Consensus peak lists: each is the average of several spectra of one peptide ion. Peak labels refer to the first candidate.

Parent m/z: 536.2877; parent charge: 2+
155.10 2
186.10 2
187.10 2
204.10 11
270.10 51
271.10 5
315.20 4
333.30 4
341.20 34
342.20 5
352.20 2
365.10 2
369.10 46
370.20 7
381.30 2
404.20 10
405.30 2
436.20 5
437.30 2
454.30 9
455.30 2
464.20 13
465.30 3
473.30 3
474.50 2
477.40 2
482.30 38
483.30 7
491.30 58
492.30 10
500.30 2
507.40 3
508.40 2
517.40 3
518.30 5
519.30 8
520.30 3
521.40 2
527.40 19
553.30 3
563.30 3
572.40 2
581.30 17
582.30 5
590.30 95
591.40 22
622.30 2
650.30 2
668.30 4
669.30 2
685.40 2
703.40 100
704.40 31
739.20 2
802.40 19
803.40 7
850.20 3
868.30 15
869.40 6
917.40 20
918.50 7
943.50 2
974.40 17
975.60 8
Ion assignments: 204.10 = y2, 404.20 = y4, 491.30 = y5, 590.30 = y6, 703.40 = y7, 802.40 = y8, 917.40 = y9, 974.40 = y10, 155.10 = b2, 270.10 = b3, 369.10 = b4, 482.30 = b5, 581.30 = b6, 668.30 = b7, 868.30 = b9, 315.20 = y3-H2O, 473.30 = y5-H2O, 572.40 = y6-H2O, 685.40 = y7-H2O, 464.20 = b5-H2O, 563.30 = b6-H2O, 650.30 = b7-H2O, 341.20 = a4, 454.30 = a5, 553.30 = a6, 527.40 = parent-H2O++, 370.20 = b4 M+1, 405.30 = y4 M+1, 465.30 = b5-H2O M+1, 483.30 = b5 M+1, 492.30 = y5 M+1, 582.30 = b6 M+1, 591.40 = y6 M+1, 669.30 = b7 M+1, 704.40 = y7 M+1, 803.40 = y8 M+1, 869.40 = b9 M+1, 918.50 = y9 M+1, 975.60 = y10 M+1
Possible peptides:
- PGDVIVSAEGK [99%]
Mods: none
Elemental formula: C46H78N12O17
Monoisotopic mass: 1070.5608 Da
Backbone bonds with an ion: 8 of 10
Order taken from the database: A8-E9, G10-K11

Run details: Sample from Rattus norvegicus. The technique used to fragment the peptides was CID. Fragment m/z values are accurate only to about 0.5.